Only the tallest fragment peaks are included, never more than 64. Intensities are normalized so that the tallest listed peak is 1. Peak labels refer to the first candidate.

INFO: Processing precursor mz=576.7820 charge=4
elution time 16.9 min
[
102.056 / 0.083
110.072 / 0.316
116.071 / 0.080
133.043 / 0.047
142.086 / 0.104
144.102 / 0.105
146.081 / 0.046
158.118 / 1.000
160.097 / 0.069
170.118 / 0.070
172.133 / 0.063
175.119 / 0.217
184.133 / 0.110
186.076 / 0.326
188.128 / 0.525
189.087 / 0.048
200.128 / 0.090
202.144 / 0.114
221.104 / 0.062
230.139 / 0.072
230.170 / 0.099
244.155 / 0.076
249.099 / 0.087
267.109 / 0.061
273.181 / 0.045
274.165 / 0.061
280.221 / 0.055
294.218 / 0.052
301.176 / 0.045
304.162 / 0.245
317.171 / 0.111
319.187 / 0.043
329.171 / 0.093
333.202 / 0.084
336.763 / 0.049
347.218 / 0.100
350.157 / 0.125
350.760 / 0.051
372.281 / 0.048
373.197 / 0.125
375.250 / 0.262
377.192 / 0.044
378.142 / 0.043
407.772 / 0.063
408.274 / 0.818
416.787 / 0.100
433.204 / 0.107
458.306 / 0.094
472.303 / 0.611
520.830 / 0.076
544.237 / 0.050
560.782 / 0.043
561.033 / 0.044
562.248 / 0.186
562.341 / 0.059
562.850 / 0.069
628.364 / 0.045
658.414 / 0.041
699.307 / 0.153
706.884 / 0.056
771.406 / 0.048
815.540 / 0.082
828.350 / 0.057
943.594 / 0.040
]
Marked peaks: 175.119: y1, 304.162: y2, 433.204: y3, 562.248: y4, 699.307: y5, 350.157: y5(2+), 828.350: y6, 294.218: b1(2+), 350.760: b2(2+), 815.540: b3, 408.274: b3(2+), 943.594: b4, 472.303: b4(2+), 520.830: b5(2+), 544.237: y4-H2O, 560.782: precursor-CH4SO(4+), 102.056: imm E, 110.072: imm H, 133.043: imm C(cam), 230.170: cleaved tag, 561.033: precursor-CH4SO(4+) 13C
Top hit: (tmt)-K(tmt)LDQPM(ox)C(cam)EEHEEER
Match confidence: secure, 99%
Alternatives: -
PTMs: a TMT 6/10/11-plex tag on the N-terminus, a TMT 6/10/11-plex tag on K1, oxidation on M6 and carbamidomethylation on C7
Monoisotopic mass: 2303.0928 Da
Mass error: +2.7 ppm
Share of listed intensity explained: 42%
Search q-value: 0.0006
Protein: Tripartite motif-containing 55 (Trim55, G3X8Y1)
Position in protein: 118-131
Species: Mus musculus

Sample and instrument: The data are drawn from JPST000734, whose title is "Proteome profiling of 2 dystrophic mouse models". Source organism: Mus musculus. Sample conditions: strain: C57BL/6 background; material: tibialis anterior muscle; health: mixed: healthy and Duchenne muscular dystrophy models; time: 80 weeks of age; multiplexed genotypes: wild type, mdx, mdx52 (3 mice each); fraction: IEF fraction 46. Proteolysis: trypsin. Fragmentation: HCD; instrument: Q Exactive.